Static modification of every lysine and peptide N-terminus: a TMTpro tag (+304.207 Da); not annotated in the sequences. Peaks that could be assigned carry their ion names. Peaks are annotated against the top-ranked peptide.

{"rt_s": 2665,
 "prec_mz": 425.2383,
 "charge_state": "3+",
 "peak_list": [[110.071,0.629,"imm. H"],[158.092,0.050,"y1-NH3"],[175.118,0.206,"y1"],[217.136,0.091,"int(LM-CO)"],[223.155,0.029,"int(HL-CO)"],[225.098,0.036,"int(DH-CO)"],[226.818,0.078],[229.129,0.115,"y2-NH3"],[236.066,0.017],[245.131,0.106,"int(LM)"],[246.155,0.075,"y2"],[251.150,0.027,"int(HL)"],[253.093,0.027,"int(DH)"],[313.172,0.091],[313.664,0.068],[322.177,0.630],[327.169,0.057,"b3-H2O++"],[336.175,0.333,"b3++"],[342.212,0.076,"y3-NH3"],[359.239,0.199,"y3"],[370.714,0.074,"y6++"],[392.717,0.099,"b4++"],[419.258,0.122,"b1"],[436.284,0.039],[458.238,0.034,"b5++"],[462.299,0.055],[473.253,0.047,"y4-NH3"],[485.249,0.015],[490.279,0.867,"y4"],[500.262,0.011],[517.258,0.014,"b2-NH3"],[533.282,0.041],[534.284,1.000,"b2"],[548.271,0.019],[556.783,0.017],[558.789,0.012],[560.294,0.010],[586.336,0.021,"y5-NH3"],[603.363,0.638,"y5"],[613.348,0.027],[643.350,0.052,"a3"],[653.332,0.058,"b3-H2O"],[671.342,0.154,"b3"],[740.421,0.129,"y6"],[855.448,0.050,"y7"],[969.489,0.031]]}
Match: NDHLMLAR, probability 99%
Chemical formula: C48[13C]7H93N15[15N]2O15S; Calculated monoisotopic mass: 1272.6933 Da; Error: -0.2 ppm; Share of listed intensity explained: 82%; Bond coverage: 7 of 7; Precursor neutral mass: 1272.693 Da

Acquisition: Proteins were digested with trypsin. What were the spectra measured on? Orbitrap Fusion Lumos.